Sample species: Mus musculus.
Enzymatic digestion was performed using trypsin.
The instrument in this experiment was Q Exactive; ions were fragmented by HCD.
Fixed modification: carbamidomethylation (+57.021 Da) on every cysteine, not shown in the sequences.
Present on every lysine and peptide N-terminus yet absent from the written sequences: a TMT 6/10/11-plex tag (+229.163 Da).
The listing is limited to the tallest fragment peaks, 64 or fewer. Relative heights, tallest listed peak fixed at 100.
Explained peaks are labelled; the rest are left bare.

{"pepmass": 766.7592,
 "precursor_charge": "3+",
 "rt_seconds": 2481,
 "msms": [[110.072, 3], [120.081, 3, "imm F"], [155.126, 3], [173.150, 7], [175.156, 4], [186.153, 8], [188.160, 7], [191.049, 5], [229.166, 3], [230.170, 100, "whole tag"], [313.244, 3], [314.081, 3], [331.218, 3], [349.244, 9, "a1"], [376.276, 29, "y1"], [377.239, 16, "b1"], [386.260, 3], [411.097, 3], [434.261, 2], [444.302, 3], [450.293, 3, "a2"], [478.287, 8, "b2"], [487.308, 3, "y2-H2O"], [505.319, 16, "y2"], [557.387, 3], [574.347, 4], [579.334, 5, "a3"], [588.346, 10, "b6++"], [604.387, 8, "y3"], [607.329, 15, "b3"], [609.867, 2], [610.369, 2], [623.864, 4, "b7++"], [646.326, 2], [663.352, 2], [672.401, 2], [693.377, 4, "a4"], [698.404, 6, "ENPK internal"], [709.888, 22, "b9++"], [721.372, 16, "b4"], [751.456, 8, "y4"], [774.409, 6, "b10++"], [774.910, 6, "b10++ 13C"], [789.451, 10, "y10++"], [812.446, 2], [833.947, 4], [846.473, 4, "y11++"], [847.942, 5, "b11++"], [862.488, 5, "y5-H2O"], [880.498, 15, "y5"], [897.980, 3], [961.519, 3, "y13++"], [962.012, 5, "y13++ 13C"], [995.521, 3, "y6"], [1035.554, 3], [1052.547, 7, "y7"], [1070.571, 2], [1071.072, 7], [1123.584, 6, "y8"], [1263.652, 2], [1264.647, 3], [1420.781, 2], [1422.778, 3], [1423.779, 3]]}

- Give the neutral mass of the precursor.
  Subtract 1.00728 from the m/z and multiply the result by 3: 2297.256 Da.

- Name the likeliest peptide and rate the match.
  * FTENPKAGDEFVEK [0.99]